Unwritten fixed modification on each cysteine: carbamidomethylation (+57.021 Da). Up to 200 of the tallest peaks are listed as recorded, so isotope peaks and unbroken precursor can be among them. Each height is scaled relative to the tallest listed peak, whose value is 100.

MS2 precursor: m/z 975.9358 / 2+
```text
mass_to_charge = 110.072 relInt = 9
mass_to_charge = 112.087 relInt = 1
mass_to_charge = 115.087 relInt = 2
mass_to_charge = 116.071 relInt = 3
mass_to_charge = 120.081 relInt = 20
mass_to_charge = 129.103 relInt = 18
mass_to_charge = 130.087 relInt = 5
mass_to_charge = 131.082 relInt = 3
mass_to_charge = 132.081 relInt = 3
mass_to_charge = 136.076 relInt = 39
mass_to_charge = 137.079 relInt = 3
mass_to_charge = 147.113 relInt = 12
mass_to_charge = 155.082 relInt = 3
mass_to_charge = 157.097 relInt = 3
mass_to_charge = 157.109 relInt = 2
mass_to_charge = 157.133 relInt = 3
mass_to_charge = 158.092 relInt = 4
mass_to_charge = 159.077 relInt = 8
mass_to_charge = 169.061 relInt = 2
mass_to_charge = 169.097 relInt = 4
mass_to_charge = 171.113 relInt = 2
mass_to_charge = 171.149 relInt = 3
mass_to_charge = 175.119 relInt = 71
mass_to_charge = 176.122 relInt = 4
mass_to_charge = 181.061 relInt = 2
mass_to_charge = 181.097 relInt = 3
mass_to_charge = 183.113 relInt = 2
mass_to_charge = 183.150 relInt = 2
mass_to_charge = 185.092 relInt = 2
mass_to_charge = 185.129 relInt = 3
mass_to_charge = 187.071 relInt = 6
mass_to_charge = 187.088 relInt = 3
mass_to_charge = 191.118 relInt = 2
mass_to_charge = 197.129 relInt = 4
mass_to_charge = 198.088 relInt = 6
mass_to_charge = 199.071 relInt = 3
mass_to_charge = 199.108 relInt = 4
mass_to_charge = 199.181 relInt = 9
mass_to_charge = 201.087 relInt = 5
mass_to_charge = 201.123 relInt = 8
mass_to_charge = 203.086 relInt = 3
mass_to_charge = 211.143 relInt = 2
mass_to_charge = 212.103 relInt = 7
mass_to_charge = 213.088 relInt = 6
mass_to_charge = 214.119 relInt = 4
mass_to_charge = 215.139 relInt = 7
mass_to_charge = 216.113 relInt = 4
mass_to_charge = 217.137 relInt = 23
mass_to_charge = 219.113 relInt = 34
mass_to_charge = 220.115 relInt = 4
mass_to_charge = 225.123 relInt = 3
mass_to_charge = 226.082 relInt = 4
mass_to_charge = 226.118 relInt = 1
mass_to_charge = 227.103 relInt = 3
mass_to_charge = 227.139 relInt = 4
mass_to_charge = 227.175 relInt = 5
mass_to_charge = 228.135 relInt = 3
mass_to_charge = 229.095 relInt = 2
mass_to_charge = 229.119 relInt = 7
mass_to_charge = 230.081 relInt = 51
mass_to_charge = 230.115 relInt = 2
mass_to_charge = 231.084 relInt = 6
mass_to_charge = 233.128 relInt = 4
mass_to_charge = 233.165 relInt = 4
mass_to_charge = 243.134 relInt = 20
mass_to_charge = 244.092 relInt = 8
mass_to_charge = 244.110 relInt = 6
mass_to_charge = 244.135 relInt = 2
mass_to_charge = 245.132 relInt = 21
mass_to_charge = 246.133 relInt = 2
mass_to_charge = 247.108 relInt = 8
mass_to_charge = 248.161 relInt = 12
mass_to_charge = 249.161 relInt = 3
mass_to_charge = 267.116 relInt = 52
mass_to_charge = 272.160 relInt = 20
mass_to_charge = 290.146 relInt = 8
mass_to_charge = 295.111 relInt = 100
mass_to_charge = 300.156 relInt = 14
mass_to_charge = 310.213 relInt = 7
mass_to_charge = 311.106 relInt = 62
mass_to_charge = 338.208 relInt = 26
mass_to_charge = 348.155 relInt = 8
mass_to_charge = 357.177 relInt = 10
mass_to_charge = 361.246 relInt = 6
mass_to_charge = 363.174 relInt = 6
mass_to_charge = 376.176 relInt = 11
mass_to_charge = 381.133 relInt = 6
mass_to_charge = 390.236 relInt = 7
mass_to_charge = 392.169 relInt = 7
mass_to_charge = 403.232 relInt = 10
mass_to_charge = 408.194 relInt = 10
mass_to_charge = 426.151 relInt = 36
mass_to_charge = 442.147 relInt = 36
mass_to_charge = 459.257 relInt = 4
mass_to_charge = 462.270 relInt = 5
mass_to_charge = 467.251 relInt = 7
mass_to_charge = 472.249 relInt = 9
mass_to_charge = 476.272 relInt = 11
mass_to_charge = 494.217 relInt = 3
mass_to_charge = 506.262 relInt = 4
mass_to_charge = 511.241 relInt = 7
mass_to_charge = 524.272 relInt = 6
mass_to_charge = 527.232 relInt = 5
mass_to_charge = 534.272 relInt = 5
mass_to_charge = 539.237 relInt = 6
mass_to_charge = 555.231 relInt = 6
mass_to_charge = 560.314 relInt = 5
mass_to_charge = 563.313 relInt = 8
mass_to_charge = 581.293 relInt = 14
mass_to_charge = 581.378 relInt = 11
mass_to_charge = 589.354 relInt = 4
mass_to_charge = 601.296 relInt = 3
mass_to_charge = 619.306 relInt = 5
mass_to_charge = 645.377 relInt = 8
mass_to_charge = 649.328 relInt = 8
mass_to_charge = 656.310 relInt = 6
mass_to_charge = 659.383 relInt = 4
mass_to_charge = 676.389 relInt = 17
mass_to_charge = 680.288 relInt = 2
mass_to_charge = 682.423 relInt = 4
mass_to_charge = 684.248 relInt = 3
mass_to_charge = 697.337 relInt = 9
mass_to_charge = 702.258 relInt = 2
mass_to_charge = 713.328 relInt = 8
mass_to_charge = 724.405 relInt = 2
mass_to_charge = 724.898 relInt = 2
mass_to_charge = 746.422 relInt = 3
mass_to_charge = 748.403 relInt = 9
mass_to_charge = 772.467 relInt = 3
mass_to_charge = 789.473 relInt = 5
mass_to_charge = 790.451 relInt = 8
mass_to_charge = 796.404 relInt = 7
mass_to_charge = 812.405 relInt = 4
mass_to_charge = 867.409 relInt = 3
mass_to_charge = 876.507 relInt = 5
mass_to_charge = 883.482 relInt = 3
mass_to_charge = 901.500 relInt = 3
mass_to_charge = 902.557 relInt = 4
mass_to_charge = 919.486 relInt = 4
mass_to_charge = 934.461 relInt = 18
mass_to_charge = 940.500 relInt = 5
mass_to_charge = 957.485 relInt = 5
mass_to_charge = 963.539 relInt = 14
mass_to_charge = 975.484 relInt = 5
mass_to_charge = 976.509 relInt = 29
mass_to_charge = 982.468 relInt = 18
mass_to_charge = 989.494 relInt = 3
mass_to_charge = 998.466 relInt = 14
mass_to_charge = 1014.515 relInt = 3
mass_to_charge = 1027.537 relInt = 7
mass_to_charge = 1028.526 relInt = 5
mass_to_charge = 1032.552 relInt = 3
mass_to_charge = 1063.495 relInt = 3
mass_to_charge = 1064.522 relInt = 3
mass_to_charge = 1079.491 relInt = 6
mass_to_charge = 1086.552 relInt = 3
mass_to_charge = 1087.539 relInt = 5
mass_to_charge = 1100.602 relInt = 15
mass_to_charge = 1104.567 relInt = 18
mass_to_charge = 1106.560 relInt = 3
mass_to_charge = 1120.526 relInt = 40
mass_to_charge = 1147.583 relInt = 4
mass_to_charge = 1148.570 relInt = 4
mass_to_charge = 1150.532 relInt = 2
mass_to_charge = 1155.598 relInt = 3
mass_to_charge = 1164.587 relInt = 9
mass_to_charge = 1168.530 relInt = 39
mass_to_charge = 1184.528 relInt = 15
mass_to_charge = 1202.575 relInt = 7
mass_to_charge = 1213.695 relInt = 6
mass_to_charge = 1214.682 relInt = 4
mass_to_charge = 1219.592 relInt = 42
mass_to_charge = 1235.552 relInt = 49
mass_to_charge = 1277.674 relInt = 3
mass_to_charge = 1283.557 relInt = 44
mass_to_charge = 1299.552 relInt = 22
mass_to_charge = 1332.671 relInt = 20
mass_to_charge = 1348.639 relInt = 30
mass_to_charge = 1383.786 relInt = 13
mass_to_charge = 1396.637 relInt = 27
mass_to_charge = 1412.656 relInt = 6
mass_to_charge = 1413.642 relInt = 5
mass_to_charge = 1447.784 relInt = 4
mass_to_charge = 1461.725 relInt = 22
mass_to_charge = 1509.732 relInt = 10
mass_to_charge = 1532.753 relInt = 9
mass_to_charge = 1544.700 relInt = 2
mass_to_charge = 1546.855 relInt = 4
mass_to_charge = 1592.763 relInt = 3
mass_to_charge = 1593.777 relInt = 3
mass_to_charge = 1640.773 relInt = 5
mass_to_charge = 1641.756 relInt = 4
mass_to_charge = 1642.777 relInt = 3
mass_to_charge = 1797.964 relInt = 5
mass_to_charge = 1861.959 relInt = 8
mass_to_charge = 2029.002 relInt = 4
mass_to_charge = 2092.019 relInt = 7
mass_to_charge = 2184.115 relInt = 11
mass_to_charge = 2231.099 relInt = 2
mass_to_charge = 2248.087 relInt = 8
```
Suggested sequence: YM[+15.9949]MLIDGEGEVYMLDR
Certainty: 90%
Lower-ranked matches: YMM[+15.9949]LIDGEGEVYMLDR 10%
Too few site-determining ions to place the modification firmly.
PTMs: oxidation on M2 | Elemental formula: C84H131N19O28S3 | Theoretical neutral mass: 1949.8573 Da | Precursor error: -0.1 ppm | Species: Spodoptera frugiperda | Precursor neutral mass: 1949.857 Da
Assigned peaks for the first candidate:
175.119: y1+
311.106: b2+
1283.557: y11+
1168.530: y10+
136.076: imm. Y
442.147: b3+
1396.637: y12+
982.468: y8+
408.194: internal YML
403.232: y3+
1509.732: y13+
697.337: y5+
247.108: b2-CH4SO+
290.146: y2+
244.092: internal GEG
796.404: y6+
392.169: internal M[+15.9949]ML
555.231: b4+
1640.773: y14+
534.272: y4+
527.232: a4+
176.122: y1+ isotope
158.092: y1-NH3+
226.082: internal GEG-H2O
137.079: imm. Y isotope
157.109: y1-H2O+
1150.532: y10-H2O+
112.087: imm. R-NH3

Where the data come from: Species listed for the study: Spodoptera frugiperda and Trichoplusia ni. Sample conditions: strain: Sf21; material: cells; extract: tryptic peptides, high pH reversed-phase prefractionated; method: MaxQuant Andromeda peak list, HCD FTMS. The digestion used trypsin. The peak lists were processed by MaxQuant, which moves fragments of known charge to their 1+ m/z.